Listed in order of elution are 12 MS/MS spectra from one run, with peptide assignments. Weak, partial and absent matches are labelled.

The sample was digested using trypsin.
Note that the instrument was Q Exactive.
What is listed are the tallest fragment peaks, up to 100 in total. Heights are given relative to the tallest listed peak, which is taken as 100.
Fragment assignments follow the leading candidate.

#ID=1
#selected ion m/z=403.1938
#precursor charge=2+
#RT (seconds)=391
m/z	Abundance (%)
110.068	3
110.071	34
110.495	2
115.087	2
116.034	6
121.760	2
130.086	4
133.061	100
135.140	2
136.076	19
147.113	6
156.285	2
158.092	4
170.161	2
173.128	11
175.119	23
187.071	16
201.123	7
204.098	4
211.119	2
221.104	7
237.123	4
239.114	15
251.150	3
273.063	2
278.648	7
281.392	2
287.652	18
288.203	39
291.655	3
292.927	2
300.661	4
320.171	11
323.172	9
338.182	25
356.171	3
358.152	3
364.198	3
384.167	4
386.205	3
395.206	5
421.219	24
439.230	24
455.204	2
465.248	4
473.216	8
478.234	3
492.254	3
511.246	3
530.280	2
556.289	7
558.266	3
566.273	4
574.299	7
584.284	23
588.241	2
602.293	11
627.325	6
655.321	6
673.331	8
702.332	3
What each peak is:
- 133.061: y1 +N
- 204.098: y2 +A
- 201.123: b2 +SL
- 338.182: b3 +H
- 439.230: b4 +T
- 602.293: b5 +Y
- 673.331: b6 +A
- 116.034: y1-NH3
- 187.071: y2-NH3
- 588.241: y5-NH3
- 320.171: b3-H2O
- 421.219: b4-H2O
- 584.284: b5-H2O
- 655.321: b6-H2O
- 173.128: a2
- 574.299: a5
- 211.119: internal HT-CO
- 221.104: internal HT-H2O
- 239.114: internal HT
- 251.150: internal LH
- 473.216: internal HTYA
- 110.071: H immonium
- 136.076: Y immonium
Possible sequences:
1) SLHTYAN (prob. 98%)

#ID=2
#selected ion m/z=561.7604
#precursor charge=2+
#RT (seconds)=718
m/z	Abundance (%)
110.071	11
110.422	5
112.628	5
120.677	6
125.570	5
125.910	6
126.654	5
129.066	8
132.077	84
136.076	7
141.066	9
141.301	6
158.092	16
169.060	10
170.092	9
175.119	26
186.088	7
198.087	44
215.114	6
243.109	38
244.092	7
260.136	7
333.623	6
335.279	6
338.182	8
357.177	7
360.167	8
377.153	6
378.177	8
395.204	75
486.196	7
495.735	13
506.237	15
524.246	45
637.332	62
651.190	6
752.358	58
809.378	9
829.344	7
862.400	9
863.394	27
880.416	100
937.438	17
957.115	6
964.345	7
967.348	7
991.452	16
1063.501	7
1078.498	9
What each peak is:
- 175.119: y1 +R
- 338.182: y2 +Y
- 395.204: y3 +G
- 524.246: y4 +E
- 637.332: y5 +L
- 752.358: y6 +D
- 880.416: y7 +Q
- 243.109: b2 +(cam)-GQ
- 486.196: b4 +QD
- 158.092: y1-NH3
- 378.177: y3-NH3
- 506.237: y4-H2O
- 862.400: y7-H2O
- 863.394: y7-NH3
- 991.452: y8-NH3
- 495.735: y8-H2O++
- 215.114: a2
- 244.092: internal QD
- 357.177: internal QDL
- 136.076: Y immonium
Possible sequences:
1) (cam)-GQQDLEGYR (prob. 75%)

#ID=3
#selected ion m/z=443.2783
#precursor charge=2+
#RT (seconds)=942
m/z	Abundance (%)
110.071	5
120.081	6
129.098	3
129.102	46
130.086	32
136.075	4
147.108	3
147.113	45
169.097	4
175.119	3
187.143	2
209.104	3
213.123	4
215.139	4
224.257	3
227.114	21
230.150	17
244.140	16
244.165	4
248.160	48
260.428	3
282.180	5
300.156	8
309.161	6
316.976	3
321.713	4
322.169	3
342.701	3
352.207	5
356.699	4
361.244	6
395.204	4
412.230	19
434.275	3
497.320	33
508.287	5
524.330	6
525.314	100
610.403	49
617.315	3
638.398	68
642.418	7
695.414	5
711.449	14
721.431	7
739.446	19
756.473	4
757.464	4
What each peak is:
- 147.113: y1 +K
- 248.160: y2 +T
- 361.244: y3 +I
- 642.418: y6 +PAI
- 321.713: y6++
- 244.140: b2 +SR
- 412.230: b4 +PA
- 525.314: b5 +I
- 638.398: b6 +I
- 739.446: b7 +T
- 129.102: y1-H2O
- 130.086: y1-NH3
- 230.150: y2-H2O
- 227.114: b2-NH3
- 395.204: b4-NH3
- 508.287: b5-NH3
- 721.431: b7-H2O
- 497.320: a5
- 610.403: a6
- 711.449: a7
- 434.275: prec-H2O++
- 169.097: internal PA
- 187.143: internal IT-CO
- 215.139: internal IT
- 282.180: internal PAI
Possible sequences:
1) SRPAIITK (prob. 99%)

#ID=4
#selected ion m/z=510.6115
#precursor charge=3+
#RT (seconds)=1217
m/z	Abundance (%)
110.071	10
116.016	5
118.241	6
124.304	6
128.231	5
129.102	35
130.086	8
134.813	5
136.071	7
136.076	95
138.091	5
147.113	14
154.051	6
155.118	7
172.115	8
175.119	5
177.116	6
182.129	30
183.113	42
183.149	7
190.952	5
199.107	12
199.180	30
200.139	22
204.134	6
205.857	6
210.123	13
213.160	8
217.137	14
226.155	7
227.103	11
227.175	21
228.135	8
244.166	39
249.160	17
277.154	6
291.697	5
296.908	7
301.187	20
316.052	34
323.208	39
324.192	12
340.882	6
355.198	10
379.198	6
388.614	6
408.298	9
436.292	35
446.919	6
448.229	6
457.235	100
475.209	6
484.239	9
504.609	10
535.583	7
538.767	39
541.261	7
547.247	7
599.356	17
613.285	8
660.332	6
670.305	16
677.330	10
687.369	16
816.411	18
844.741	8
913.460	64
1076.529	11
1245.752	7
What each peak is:
- 147.113: y1 +K
- 244.166: y2 +P
- 687.369: y5 +KE(cam)E
- 816.411: y6 +E
- 913.460: y7 +P
- 457.235: y7++
- 1076.529: y8 +Y
- 538.767: y8++
- 228.135: b2 +QV
- 129.102: y1-H2O
- 130.086: y1-NH3
- 226.155: y2-H2O
- 355.198: y3-H2O
- 541.261: y4-H2O
- 448.229: y7-H2O++
- 210.123: b2-H2O
- 323.208: b3-H2O
- 324.192: b3-NH3
- 436.292: b4-H2O
- 599.356: b5-H2O
- 200.139: a2
- 504.609: prec-H2O+++
- 199.107: internal PE-CO
- 199.180: internal LL-CO
- 213.160: internal VL
- 227.103: internal PE
- 227.175: internal LL
- 249.160: internal LY-CO
- 277.154: internal LY
- 670.305: internal PEKE(cam)E
- 136.076: Y immonium
Possible sequences:
1) QVLLYPEKE(cam)EPK (prob. 35%)
2) QVLLYPEK(cam)EEPK (prob. 30%)
3) QVLLYPEKEE(cam)PK (prob. 5%)
The fragments leave the site open.

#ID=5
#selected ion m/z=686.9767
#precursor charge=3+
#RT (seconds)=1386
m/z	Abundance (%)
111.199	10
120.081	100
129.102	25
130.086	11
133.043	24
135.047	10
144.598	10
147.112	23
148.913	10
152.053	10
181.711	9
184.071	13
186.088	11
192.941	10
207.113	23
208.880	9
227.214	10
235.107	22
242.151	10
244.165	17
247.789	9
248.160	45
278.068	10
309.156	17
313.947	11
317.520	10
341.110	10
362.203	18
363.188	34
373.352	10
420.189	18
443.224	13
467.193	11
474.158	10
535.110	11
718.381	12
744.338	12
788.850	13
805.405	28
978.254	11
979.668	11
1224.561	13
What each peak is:
- 147.112: y1 +K
- 248.160: y2 +T
- 363.188: y3 +N(deam)
- 805.405: y7
- 235.107: b2 +FS
- 420.189: b4 +GQ
- 129.102: y1-H2O
- 130.086: y1-NH3
- 744.338: b7-NH3
- 207.113: a2
- 186.088: internal GQ
- 242.151: internal QL
- 443.224: internal SQQV
- 120.081: F immonium
- 133.043: C(cam) immonium
Possible sequences:
1) FSGQLNNEGC(cam)FSQQVN(deam)TK (prob. 85%)

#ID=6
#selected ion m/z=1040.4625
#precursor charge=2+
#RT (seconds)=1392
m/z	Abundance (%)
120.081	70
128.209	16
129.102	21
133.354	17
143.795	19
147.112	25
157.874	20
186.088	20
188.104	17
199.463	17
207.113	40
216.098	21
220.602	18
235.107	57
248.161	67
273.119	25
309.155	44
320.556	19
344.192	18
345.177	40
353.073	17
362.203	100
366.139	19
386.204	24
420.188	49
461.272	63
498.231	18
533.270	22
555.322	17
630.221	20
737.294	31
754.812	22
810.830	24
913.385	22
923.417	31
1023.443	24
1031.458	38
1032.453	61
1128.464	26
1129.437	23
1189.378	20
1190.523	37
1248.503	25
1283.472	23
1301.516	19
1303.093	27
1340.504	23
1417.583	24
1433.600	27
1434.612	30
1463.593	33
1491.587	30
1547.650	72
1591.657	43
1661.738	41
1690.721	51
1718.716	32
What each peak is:
- 147.112: y1 +K
- 248.161: y2 +T
- 362.203: y3 +N
- 461.272: y4 +V
- 1433.600: y12
- 1547.650: y13 +N
- 923.417: y16++ +GQL
- 235.107: b2 +FS
- 420.188: b4 +GQ
- 533.270: b5 +L
- 1129.437: b10
- 1491.587: b13 +FSQ
- 1718.716: b15 +QV
- 129.102: y1-H2O
- 344.192: y3-H2O
- 345.177: y3-NH3
- 207.113: a2
- 1463.593: a13
- 1690.721: a15
- 1031.458: prec-H2O++
- 186.088: internal GQ
- 188.104: internal SQ-CO
- 216.098: internal SQ
- 273.119: internal SGQ
- 386.204: internal SGQL
- 120.081: F immonium
- 1434.612: y12 iso1
Possible sequences:
1) FSGQLNNEGC(cam)FSQQVNTK with a sodium ion in place of a proton (+21.982 Da); the site is not settled (prob. 90%)

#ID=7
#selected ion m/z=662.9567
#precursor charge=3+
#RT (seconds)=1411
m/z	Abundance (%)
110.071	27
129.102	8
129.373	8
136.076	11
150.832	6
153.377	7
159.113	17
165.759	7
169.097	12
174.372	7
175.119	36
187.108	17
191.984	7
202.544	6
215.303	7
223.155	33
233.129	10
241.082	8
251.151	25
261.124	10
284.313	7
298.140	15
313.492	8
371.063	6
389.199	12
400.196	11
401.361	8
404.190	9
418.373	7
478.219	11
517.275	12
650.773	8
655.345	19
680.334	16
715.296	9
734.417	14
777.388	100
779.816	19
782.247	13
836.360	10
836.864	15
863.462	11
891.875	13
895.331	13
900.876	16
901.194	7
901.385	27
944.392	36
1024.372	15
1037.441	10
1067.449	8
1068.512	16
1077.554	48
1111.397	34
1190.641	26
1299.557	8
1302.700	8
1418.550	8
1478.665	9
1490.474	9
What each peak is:
- 175.119: y1 +R
- 404.190: y3 +ND
- 517.275: y4 +L
- 680.334: y5 +Y
- 777.388: y6 +P
- 389.199: y6++
- 650.773: y10++
- 715.296: y11++ +E
- 779.816: y12++ +E
- 836.360: y13++ +I
- 900.876: y14++ +E
- 944.392: y15++ +S
- 187.108: b2 +VS
- 891.875: y14-H2O++
- 169.097: b2-H2O
- 298.140: b3-H2O
- 159.113: a2
- 233.129: internal PY-CO
- 261.124: internal PY
- 136.076: Y immonium
- 836.864: y13++ iso1
- 901.385: y14++ iso1
Possible sequences:
1) VSEIEEEQEDPYLNDR, carrying a sodium ion in place of a proton (+21.982 Da) at an undetermined site (prob. 90%)

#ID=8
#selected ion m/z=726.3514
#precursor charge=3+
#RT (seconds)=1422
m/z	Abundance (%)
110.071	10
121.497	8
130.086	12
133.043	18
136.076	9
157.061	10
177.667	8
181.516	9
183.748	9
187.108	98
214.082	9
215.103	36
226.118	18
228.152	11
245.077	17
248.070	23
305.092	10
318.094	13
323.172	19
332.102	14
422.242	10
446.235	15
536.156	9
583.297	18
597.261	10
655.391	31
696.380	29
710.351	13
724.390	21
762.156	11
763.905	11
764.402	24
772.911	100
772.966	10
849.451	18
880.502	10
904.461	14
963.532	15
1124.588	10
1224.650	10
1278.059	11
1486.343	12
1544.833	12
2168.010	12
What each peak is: none
Possible sequences: none found

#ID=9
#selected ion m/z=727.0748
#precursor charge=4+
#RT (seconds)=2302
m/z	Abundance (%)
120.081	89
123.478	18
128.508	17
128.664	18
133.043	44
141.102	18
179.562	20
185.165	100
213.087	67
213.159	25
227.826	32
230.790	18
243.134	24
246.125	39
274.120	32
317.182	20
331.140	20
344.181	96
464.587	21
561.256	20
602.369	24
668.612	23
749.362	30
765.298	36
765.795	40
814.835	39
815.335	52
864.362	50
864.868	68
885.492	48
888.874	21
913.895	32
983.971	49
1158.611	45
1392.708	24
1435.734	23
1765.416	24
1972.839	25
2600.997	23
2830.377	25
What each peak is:
- 344.181: y3 +PDI
- 274.120: b2 +SW
- 331.140: b3 +G
- 765.298: b12++
- 814.835: b13++ +V
- 864.362: b14++ +V
- 913.895: b15++ +V
- 246.125: a2
- 120.081: F immonium
- 133.043: C(cam) immonium
- 765.795: b12++ iso1
- 815.335: b13++ iso1
- 864.868: b14++ iso1
Possible sequences:
1) SWGYHDC(cam)NHKEDVVVFC(cam)LEGQPDI picked at isotope +1 (prob. 90%)

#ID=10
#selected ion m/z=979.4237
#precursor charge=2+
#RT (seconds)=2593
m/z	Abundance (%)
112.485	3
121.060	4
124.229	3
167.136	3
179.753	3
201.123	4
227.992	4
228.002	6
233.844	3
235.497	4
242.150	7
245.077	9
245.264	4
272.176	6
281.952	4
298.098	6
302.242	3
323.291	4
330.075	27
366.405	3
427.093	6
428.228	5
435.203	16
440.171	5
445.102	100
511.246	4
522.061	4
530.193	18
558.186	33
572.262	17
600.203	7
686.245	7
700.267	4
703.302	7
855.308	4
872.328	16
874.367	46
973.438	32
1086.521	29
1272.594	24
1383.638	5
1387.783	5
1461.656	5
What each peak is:
- 435.203: y3 +C(cam)QK
- 572.262: y4 +H
- 703.302: y5 +M
- 874.367: y7 +GN
- 973.438: y8 +V
- 1086.521: y9 +L
- 1272.594: y10 +W
- 330.075: b3 +C(pyrocam)GE
- 445.102: b4 +D
- 558.186: b5 +L
- 686.245: b6 +Q
- 872.328: b7 +W
- 1383.638: y11-NH3
- 427.093: b4-H2O
- 530.193: a5
- 242.150: internal LQ
- 245.077: internal ED
- 298.098: internal HC(cam)
- 428.228: internal LQW
- 440.171: internal GNMH
Possible sequences:
1) C(pyrocam)GEDLQWLVGNMHC(cam)QK (prob. 70%)

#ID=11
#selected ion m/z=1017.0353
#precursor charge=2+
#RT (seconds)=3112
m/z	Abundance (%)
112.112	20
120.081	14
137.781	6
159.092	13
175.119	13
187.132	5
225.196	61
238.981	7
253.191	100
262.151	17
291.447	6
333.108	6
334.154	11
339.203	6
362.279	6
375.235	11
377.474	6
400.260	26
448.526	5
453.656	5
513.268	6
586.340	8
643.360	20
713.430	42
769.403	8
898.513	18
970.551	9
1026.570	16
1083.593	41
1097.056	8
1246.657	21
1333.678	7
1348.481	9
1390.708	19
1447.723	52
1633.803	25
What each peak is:
- 175.119: y1 +R
- 262.151: y2 +S
- 375.235: y3 +I
- 713.430: y6 +PQL
- 898.513: y8 +GQ
- 1026.570: y10 +GA
- 1083.593: y11 +G
- 1246.657: y12 +Y
- 1333.678: y13 +S
- 1390.708: y14 +G
- 1447.723: y15 +G
- 1633.803: y16 +W
- 253.191: b2 +(+26)-LL
- 400.260: b3 +F
- 586.340: b4 +W
- 643.360: b5 +G
- 769.403: b7-H2O
- 112.112: a1
- 225.196: a2
- 334.154: internal FW
- 339.203: internal PQL
- 120.081: F immonium
- 159.092: W immonium
Possible sequences:
1) (+26)-LLFWGGSYGGAGQPQLISR (prob. 85%)

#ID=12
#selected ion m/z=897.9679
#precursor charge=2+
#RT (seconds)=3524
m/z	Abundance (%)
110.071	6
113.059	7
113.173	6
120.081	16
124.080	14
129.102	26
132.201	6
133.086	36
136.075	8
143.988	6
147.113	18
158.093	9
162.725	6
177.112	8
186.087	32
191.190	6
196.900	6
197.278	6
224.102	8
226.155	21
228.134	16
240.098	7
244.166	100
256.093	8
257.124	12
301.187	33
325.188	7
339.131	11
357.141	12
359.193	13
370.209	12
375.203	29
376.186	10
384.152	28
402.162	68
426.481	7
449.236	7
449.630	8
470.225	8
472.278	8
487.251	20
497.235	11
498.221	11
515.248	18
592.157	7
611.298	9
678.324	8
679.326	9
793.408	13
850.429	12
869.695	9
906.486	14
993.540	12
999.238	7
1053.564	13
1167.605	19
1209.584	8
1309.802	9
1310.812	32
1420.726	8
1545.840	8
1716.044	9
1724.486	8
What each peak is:
- 147.113: y1 +K
- 244.166: y2 +P
- 359.193: y3 +D
- 472.278: y4 +I
- 793.408: y7 +SSF
- 906.486: y8 +L
- 1053.564: y9 +F
- 1167.605: y10 +N
- 186.087: b2 +(cam)-AG
- 402.162: b4 +TD
- 515.248: b5 +L
- 129.102: y1-H2O
- 226.155: y2-H2O
- 384.152: b4-H2O
- 497.235: b5-H2O
- 158.093: a2
- 487.251: a5
- 228.134: internal LN
- 375.203: internal LNF
- 376.186: internal FID
- 120.081: F immonium
Possible sequences:
1) (cam)-AGTDLLNFLSSFIDPK (prob. 60%)
2) AGTD(cam)LLNFLSSFIDPK (prob. 5%)
The fragments leave the site open.